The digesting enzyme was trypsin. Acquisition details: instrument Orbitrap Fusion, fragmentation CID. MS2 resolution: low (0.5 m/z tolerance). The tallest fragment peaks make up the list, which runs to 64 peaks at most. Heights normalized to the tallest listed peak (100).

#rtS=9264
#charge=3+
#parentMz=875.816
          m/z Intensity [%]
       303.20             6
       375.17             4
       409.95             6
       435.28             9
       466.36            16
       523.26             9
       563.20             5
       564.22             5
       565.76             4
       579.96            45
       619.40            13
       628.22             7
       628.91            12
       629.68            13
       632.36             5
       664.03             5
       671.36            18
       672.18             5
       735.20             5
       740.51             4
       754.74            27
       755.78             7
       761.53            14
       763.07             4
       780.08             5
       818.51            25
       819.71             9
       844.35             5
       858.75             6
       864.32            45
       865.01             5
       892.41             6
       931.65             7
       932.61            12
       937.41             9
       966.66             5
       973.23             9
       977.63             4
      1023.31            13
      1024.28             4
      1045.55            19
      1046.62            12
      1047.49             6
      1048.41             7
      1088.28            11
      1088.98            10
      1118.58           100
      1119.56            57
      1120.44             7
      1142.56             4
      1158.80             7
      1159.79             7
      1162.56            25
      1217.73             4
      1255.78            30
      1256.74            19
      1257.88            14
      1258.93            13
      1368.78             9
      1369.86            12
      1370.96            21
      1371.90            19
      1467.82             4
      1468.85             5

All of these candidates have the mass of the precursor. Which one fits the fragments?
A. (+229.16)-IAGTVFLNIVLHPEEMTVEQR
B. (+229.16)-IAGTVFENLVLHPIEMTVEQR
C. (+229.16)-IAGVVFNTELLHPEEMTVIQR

Final answer: A, (+229.16)-IAGTVFLNIVLHPEEMTVEQR. Count the b and y ions that match: 21 for A, 11 for B and 3 for C.

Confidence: high, 99%
Matched peaks:
ion	m/z
y_2	303.20
y_5	632.36
y_7	892.41
y_9	1118.58
y_10	1255.78
y_10 2+	628.22
y_11	1368.78
y_12	1467.82
b_5	671.36
b_6	818.51
b_7	931.65
b_7 2+	466.36
b_8	1045.55
b_9	1158.80
b_9 2+	579.96
b_10 2+	629.68
b_11	1370.96
b_12 2+	754.74
b_17 2+	1048.41
b_19 2+	1162.56
y_10-H2O 2+	619.40
b_14-H2O 2+	858.75
b_5 13C	672.18
b_8 13C	1046.62
y_9 13C	1119.56
y_10 13C	1256.74
b_11 13C	1371.90